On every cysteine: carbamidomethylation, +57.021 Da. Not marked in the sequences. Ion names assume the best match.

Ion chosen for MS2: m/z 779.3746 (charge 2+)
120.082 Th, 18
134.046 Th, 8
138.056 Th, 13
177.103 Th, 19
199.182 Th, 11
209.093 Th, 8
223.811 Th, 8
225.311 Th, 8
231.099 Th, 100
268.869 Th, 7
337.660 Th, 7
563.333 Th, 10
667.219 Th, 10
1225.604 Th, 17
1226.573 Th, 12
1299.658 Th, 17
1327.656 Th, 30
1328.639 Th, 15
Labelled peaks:
b2	231.10
y12	1327.66
Matches:
1) TEHAENMAPITTSR (60%)

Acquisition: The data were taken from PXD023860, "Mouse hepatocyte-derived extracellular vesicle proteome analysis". Sample source (organism): Mus musculus. The sample: strain: AML12; material: extracellular vesicles from hepatocyte conditioned medium; genotype: wild type; medium: serum-free medium; time: 48 h conditioning; extract: ultracentrifugation EV pellet. Digestion protease: trypsin. The spectra were recorded on Q Exactive.